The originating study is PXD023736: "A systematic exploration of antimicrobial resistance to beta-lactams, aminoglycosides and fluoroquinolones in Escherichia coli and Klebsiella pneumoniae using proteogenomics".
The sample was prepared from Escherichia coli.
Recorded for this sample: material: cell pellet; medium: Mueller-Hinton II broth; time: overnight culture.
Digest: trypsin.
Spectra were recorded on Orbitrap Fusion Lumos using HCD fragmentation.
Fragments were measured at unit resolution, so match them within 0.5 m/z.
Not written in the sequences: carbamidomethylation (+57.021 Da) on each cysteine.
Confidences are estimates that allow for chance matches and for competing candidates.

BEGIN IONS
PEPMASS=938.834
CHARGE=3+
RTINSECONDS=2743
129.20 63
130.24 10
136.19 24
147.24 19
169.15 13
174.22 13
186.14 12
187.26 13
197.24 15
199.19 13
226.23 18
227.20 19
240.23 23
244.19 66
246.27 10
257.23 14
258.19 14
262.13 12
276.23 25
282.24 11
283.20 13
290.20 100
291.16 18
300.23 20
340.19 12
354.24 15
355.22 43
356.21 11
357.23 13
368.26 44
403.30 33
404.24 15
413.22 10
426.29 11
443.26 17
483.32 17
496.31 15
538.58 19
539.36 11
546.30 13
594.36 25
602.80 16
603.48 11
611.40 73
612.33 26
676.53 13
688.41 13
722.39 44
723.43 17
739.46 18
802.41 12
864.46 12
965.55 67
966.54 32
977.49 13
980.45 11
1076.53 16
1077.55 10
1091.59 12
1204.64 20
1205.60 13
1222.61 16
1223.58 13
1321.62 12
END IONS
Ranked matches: {"VW(kyn)IFKGEILGGM(ox)AAVEQPEKPAAQPK": "good, 90%"}
Theoretical neutral mass: 2813.4786 Da; Share of listed intensity explained: 60%; From protein: Small ribosomal subunit protein uS3 (rpsC, P0A7V5); Species: Escherichia coli; Neutral mass: 2813.480 Da; Order not fixed by the main ion series: V1-W2, F4-G6, L9-M12, E16-Q17, P18-E19, P21-A22, A23-Q24
Marked peaks:
| m/z | ion |
|---|---|
| 129.20 | y(1)-H2O |
| 147.24 | y(1) |
| 226.23 | y(2)-H2O |
| 227.20 | y(2)-NH3 |
| 244.19 | y(2) |
| 262.13 | a(2) |
| 290.20 | b(2) |
| 354.24 | y(3)-H2O |
| 355.22 | y(3)-NH3 |
| 356.21 | y(3)-NH3 13C |
| 368.26 | b(6)++ |
| 403.30 | b(3) |
| 426.29 | y(4)-NH3 |
| 443.26 | y(4) |
| 496.31 | y(5)-H2O |
| 594.36 | y(6)-NH3 |
| 611.40 | y(6) |
| 612.33 | y(6) 13C |
| 676.53 | b(12)++ |
| 739.46 | y(7) |
| 864.46 | b(7) |
| 965.55 | y(9) |
| 966.54 | y(9) 13C |
| 977.49 | b(8) |
| 1204.64 | b(11) or y(11)-H2O |
| 1222.61 | y(11) |
| 1223.58 | y(11) 13C |
| 1321.62 | y(12) |